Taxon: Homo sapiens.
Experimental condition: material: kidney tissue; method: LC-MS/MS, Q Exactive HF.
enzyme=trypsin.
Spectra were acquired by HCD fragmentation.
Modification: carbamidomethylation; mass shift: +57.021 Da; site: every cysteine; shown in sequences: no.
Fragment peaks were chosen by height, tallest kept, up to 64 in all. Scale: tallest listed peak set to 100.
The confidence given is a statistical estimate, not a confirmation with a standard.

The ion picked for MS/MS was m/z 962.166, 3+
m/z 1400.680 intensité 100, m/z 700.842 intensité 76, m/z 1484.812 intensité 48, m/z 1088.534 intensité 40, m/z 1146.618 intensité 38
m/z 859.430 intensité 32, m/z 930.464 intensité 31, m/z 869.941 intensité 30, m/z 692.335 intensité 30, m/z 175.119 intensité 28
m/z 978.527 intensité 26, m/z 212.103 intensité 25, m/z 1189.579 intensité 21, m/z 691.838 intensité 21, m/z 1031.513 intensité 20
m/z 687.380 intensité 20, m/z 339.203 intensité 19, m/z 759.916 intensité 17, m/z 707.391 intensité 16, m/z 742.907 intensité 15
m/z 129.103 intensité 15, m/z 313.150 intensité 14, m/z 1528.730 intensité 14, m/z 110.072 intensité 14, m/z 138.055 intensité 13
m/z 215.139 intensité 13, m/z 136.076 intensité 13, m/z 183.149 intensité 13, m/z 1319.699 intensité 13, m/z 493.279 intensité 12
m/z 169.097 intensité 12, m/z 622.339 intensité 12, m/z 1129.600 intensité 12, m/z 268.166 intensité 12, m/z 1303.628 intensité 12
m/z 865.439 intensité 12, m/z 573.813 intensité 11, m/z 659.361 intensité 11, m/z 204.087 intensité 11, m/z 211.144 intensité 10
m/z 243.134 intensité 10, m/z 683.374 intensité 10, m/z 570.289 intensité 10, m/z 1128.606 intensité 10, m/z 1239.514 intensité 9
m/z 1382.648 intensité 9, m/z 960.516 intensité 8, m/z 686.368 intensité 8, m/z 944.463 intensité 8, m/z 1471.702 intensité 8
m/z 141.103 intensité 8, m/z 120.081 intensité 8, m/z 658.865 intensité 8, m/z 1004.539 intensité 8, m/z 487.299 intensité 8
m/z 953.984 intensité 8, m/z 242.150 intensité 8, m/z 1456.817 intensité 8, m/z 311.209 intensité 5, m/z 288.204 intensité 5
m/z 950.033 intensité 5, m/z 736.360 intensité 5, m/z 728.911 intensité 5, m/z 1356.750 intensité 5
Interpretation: EILHKEDLPAPLGAPNTGTAGDAEQALR [secure, 99%]
Calculated monoisotopic mass: 2883.4726 Da | Share of listed intensity explained: 84% | Backbone bonds with an ion: 19 of 27 | Source protein: Kinesin light chain 3 (KLC3, Q6P597) | Protein positions: 400-427 | Neutral mass: 2883.476 Da | Stretches of unproven order: E1-I2, L3-H4, K5-D7, P9-A10, G21-D22, A23-E24, Q25-A26
Ion assignments:
| m/z | ion |
|---|---|
| 175.119 | y1 |
| 288.204 | y2 |
| 487.299 | y4 |
| 687.380 | y6 |
| 859.430 | y8 |
| 930.464 | y9 |
| 1031.513 | y10 |
| 1088.534 | y11 |
| 1189.579 | y12 |
| 1303.628 | y13 |
| 1400.680 | y14 |
| 700.842 | y14 2+ |
| 1471.702 | y15 |
| 736.360 | y15 2+ |
| 1528.730 | y16 |
| 869.941 | y18 2+ |
| 953.984 | y20 2+ |
| 243.134 | b2 |
| 493.279 | b4 |
| 865.439 | b7 |
| 978.527 | b8 |
| 1146.618 | b10 |
| 573.813 | b10 2+ |
| 622.339 | b11 2+ |
| 1356.750 | b12 |
| 707.391 | b13 2+ |
| 1484.812 | b14 |
| 742.907 | b14 2+ |
| 691.838 | y14-H2O 2+ |
| 692.335 | y14-NH3 2+ |
| 960.516 | b8-H2O |
| 1128.606 | b10-H2O |
| 1129.600 | b10-NH3 |
| 1004.539 | b20-H2O 2+ |
| 215.139 | a2 |
| 1456.817 | a14 |
| 141.103 | int PA-CO |
| 169.097 | int PA |
| 183.149 | int LP-CO |
| 211.144 | int LP |
| 212.103 | int PN |
| 242.150 | int LGA |
| 268.166 | int PLG |
| 313.150 | int PNT |
| 339.203 | int APLG |
| 110.072 | imm. H |